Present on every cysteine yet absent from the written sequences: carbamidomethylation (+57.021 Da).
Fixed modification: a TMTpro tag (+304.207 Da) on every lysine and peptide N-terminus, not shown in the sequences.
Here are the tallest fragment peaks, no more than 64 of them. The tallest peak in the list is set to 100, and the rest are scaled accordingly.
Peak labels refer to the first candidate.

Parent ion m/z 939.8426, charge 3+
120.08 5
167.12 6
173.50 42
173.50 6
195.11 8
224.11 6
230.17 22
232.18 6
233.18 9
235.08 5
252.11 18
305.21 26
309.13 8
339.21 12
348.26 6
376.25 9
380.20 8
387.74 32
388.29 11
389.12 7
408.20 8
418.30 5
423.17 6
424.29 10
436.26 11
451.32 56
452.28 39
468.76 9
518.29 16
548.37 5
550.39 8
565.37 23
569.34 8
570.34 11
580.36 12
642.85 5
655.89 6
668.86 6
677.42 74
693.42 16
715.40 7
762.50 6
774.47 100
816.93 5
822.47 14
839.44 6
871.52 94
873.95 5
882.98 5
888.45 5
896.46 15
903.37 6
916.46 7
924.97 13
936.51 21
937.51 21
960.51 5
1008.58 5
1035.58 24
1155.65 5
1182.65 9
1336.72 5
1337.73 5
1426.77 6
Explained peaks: y1 +K (451.32); y2 +E (580.36); y3 +P (677.42); y3 2+ (339.21); y4 +P (774.47); y4 2+ (387.74); y5 +P (871.52); y5 2+ (436.26); b1 +F (452.28); b2 +I (565.37); b3 +Q (693.42); b4 +E (822.47); b5 +N (936.51); b6 +V (1035.58); b7 +F (1182.65); b9-H2O (1336.72); a1 (424.29); internal-PP-CO (167.12); internal-PP (195.11); internal-NH-CO (224.11); internal-NH (252.11); internal-HNG (309.13); internal-HNGV (408.20); internal-NHNG (423.17); imm F (120.08); tag ion (305.21); b5 isotope (937.51); b9-H2O isotope (1337.73)
Best match: FIQENVFTAANHNGVPPPEK, 99%
PTMs: only the fixed ones
Mass error: -1.7 ppm
Bond coverage: 12 of 19
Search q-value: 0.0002
Protein: Uridine 5'-monophosphate synthase (Umps, A0ABK0M2N2)
Species: Rattus norvegicus
Order not fixed by the main ion series: T8-V15

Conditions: In terms of species, the sample is from Rattus norvegicus. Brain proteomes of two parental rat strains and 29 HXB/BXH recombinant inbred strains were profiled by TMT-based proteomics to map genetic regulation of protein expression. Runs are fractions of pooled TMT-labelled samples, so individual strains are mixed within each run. Conditions of this sample: material: whole brain. Digestion of the proteins employed trypsin. MS2 spectra: HCD, acquired on Orbitrap Fusion.